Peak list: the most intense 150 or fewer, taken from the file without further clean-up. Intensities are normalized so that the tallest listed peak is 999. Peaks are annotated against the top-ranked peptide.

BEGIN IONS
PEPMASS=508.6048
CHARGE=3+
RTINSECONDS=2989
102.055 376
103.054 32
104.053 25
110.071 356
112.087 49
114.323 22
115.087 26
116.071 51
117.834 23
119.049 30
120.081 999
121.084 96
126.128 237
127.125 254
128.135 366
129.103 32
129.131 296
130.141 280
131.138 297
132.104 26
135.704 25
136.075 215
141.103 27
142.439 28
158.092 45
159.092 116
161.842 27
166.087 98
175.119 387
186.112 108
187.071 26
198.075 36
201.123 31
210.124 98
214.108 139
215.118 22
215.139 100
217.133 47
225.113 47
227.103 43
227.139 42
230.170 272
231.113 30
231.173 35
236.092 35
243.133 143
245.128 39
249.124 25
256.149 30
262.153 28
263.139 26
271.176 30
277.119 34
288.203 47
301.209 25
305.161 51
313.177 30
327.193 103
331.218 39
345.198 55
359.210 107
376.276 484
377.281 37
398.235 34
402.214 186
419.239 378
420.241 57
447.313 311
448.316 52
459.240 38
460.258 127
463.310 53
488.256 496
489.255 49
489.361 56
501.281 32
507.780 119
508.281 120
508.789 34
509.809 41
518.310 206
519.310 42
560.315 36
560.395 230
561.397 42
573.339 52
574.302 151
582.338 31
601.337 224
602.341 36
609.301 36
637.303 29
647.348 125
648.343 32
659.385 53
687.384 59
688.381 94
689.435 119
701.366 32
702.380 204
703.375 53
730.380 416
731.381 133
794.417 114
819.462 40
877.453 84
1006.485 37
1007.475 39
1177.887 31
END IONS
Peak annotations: 175.119 (y1 +R); 419.239 (y3 +PF); 210.124 (y3²⁺); 518.310 (y4 +V); 647.348 (y5 +E); 794.417 (y6 +F); 359.210 (b1 +(tmt)-E); 488.256 (b2 +E); 601.337 (b3 +L); 730.380 (b4 +E); 877.453 (b5 +F); 1006.485 (b6 +E); 158.092 (y1-NH3); 305.161 (y2-NH3); 402.214 (y3-NH3); 501.281 (y4-NH3); 574.302 (y9-H2O²⁺); 331.218 (a1); 460.258 (a2); 573.339 (a3); 215.139 (EL-CO internal); 217.133 (PF-CO internal); 243.133 (EL internal); 245.128 (PF internal); 249.124 (EF-CO internal); 277.119 (EF internal); 102.055 (imm. E); 112.087 (imm. R-NH3); 120.081 (imm. F); 230.170 (cleaved tag); 126.128 (tag reporter); 127.125 (tag reporter); 128.135 (tag reporter); 129.131 (tag reporter); 130.141 (tag reporter); 131.138 (tag reporter); 121.084 (imm. F M+1); 231.173 (cleaved tag M+1); 420.241 (y3 M+1); 489.255 (b2 M+1); 519.310 (y4 M+1); 602.341 (b3 M+1); 731.381 (b4 M+1)
Suggested sequence: (tmt)-EELEFEVPFR [near certain, 99%]
Modifications: a TMT 6/10/11-plex tag on the N-terminus
Chemical formula: C68[13C]4H107N14[15N]O21
Calculated monoisotopic mass: 1522.7870 Da
Precursor mass error: +3.6 ppm
Share of listed intensity explained: 62%
Bonds covered: 8 of 9
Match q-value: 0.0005
From protein: FACT complex subunit SPT16 (SUPT16H, Q9Y5B9)
Taxon: Homo sapiens
Precursor neutral mass: 1522.793 Da
Stretches of unproven order: P8-F9

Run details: The specimen is from Homo sapiens. Sample details: run type: fraction series; material: synovial tissue; mixed groups: rheumatoid arthritis pools and osteoarthritis pools; extract: high pH reversed-phase peptide fraction. Digest: trypsin. Recorded with HCD fragmentation (instrument: Q Exactive).